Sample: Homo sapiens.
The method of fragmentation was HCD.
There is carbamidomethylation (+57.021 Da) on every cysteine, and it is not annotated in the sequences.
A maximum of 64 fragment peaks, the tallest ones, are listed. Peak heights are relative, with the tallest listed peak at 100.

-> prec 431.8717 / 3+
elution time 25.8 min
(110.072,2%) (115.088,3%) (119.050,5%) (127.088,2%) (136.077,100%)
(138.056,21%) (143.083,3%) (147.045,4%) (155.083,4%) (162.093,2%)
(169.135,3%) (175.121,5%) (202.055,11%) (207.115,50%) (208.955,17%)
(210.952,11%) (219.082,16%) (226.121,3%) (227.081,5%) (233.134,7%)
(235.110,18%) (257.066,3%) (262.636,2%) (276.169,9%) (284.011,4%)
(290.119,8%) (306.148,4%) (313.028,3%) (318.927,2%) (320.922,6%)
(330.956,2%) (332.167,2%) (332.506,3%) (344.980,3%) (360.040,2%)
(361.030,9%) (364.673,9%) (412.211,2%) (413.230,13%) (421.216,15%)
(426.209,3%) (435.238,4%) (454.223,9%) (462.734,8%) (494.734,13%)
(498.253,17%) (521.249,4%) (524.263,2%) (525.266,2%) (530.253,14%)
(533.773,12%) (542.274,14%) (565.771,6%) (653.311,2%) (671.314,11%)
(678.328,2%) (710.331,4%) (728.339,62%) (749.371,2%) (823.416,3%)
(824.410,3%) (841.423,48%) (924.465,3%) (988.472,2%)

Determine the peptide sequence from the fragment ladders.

For the precursor at m/z 431.8717 in charge state 3+, the neutral mass is 1292.593 Da.

Reading from the C-terminal end, the y series starts at water plus a proton (19.018):
y1 175.121: +156.103 = R
y2 276.169: +101.048 = T
y3 413.230: +137.061 = H
y4 542.274: +129.044 = E
y5 671.314: +129.040 = E
y6 728.339: +57.025 = G
y7 841.423: +113.084 = L/I
Difference between MH+ and the last y ion: 452.18 = unidentified residues

Take a proton (1.007) as the start and read the b series from the N-terminus:
b2 235.110: +234.103 = a gap that may be A + Y, or F + S, or H + P (this step gives no order)
b3 306.148: +71.038 = A

Between the cleavages of b 306.148 and y 841.423, by the precursor mass: 147.04 = M(+15.99)

The steps fix <234.103>AM[Oxidation]LGEEHTR, where a mass stands for residues that they leave open. Each L may be isoleucine.

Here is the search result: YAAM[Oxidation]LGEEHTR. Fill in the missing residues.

234.103 Da is YA, whose residues add up to 234.100.
Its calculated mass is 1292.582 Da, and the precursor gives 1292.593.

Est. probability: 0.99
Interpreted peaks:
immonium H: 110.072
AA-CO internal: 115.088
immonium Y: 136.077
AA internal: 143.083
y1: 175.121
AM[Oxidation] internal: 219.082
b2: 235.110
y4-H2O++: 262.636
y2: 276.169
AAM[Oxidation] internal: 290.119
b3: 306.148
AM[Oxidation]L internal: 332.167
y6++: 364.673
y7-H2O++: 412.211
y3: 413.230
y7++: 421.216
y8-CH4SO++: 462.734
y8++: 494.734
y9-CH4SO++: 498.253
y9-H2O++: 521.249
y4-H2O: 524.263
y9++: 530.253
y10-CH4SO++: 533.773
y4: 542.274
y10++: 565.771
y5-H2O: 653.311
y5: 671.314
y6-H2O: 710.331
y6: 728.339
y7-H2O: 823.416
y7: 841.423
y8-CH4SO: 924.465